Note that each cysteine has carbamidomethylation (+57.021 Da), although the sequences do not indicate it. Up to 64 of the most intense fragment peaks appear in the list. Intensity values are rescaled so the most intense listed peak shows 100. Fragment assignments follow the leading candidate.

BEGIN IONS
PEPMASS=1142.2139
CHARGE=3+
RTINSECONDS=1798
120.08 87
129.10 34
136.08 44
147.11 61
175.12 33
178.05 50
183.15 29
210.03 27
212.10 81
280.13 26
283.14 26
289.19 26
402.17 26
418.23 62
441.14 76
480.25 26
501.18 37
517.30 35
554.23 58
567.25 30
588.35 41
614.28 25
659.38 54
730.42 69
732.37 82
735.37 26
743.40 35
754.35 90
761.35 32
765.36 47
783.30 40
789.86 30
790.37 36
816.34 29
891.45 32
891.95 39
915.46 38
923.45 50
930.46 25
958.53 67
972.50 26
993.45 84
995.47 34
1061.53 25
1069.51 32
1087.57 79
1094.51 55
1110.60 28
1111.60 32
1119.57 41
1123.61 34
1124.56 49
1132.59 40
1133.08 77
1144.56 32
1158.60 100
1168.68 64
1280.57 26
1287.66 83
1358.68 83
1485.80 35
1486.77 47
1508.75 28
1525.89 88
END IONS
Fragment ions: 147.11: y1 +K, 289.19: y3 +AA, 418.23: y4 +E, 517.30: y5 +V, 588.35: y6 +A, 659.38: y7 +A, 730.42: y8 +A, 958.53: y10 +DI, 1087.57: y11 +E, 1158.60: y12 +A, 1287.66: y13 +E, 1358.68: y14 +A, 1486.77: y15 +Q, 212.10: b2 +NP, 283.14: b3 +A, 783.30: b7, 993.45: b9 +PI, 1094.51: b10 +T, 1280.57: b12 +GE, 129.10: y1-H2O, 735.37: y15-NH3++, 402.17: internal-TGEN, 501.18: internal-PCQD
Match: NPAPCQDPITGENLASCLQAEAEDIAAAVEAAK, confident
Modifications: only the fixed ones; Calculated monoisotopic mass: 3423.5922 Da; Backbone bonds with an ion: 19 of 32; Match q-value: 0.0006; Source protein: Aldehyde dehydrogenase family 16 member A1 (Aldh16a1, Q571I9); Position in protein: 55-87; Species: Mus musculus

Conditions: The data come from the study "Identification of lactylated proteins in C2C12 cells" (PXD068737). Derived from Mus musculus. Recorded for this sample: strain: C2C12; material: cells; treatment: lactate; dose: 50 mM; extract: anti-lactyl-lysine immunoprecipitation. Digestion: trypsin. The spectra come from Orbitrap Exploris 480, and fragmentation was by HCD.